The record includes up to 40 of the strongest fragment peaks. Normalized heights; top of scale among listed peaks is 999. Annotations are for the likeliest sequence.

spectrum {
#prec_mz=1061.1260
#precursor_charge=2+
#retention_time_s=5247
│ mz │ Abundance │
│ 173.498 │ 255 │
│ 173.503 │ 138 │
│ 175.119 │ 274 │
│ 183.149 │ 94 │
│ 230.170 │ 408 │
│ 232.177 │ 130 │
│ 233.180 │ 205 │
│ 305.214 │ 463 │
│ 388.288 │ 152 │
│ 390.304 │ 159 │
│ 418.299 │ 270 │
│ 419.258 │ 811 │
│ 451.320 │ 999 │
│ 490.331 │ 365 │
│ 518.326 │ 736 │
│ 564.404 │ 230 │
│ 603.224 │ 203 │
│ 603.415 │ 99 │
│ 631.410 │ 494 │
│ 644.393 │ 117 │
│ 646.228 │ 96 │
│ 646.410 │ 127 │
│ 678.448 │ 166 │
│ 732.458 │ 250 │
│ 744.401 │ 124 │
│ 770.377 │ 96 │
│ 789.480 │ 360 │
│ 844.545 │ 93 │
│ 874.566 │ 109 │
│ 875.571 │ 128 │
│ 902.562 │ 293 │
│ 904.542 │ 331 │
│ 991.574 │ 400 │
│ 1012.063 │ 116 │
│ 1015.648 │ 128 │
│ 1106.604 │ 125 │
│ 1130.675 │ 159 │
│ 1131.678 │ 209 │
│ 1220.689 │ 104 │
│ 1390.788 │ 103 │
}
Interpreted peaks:
  451.320 y1 +K(tmtpro)
  564.404 y2 +L
  678.448 y3 +N
  904.542 y5 +PE
  991.574 y6 +S
  1106.604 y7 +D
  419.258 b1 +(tmtpro)-N
  518.326 b2 +V
  631.410 b3 +L
  732.458 b4 +T
  789.480 b5 +G
  902.562 b6 +I
  1015.648 b7 +I
  1130.675 b8 +D
  490.331 a2
  603.415 a3
  874.566 a6
  305.214 tag ion
  1131.678 b8 13C
What it could be:
  (tmtpro)-NVLTGIIDSPENLK(tmtpro) - 0.99
Theoretical neutral mass: 2120.2338 Da; Neutral mass: 2120.237 Da; Residues the ladder does not order: P10-E11

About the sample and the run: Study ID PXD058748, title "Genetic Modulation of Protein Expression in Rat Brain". The sample material stems from Rattus norvegicus. The sample: material: whole brain. Peptides were produced with trypsin as the protease. These are HCD spectra acquired on Orbitrap Fusion.